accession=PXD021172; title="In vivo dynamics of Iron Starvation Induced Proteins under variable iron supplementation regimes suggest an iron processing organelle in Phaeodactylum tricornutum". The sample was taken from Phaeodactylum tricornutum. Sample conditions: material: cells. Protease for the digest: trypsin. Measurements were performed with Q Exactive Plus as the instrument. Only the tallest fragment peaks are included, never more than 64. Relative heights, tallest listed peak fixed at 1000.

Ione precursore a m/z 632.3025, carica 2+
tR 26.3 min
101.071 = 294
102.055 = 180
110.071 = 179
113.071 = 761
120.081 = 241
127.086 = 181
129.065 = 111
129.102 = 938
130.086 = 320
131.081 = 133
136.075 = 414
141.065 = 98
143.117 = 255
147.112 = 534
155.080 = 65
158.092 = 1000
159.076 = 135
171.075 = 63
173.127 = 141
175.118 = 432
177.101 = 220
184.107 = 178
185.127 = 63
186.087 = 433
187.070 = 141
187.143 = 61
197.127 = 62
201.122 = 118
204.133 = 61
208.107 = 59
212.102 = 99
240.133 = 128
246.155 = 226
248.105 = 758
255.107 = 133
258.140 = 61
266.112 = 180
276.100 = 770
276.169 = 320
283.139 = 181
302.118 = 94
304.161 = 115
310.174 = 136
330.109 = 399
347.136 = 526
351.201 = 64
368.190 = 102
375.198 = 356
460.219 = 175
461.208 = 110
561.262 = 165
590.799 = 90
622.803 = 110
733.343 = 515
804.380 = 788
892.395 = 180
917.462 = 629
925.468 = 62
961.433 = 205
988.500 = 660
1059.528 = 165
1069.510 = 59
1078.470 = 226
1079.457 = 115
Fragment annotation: {"y1": 175.12, "y2": 246.16, "y3": 375.20, "y5": 561.26, "y7": 733.34, "y8": 804.38, "y9": 917.46, "y10": 988.50, "y11": 1059.53, "b2": 276.10, "b3": 347.14, "b4": 460.22, "y1-NH3": 158.09, "b2-CH4SO": 212.10, "b3-CH4SO": 283.14, "a2": 248.11, "internal-AD-CO": 159.08, "internal-AL": 185.13, "internal-AD": 187.07, "imm(E)": 102.06}
First choice: (+57.02)-M(+15.99)AALATAADEAR (strong, 90%)
PTMs: carbamidomethylation on the N-terminus and oxidation on M1; Chemical formula: C50H86N16O20S; Theoretical neutral mass: 1262.5925 Da; Explained intensity: 47%; Cleavages seen: 9 of 11; Source protein: Transketolase (PTTT1_LOCUS46362, A0A8J9SVE5); Residues: 16-27; Protein's organism: Phaeodactylum tricornutum; Residues whose order the peaks leave open: T6-A7, A8-D9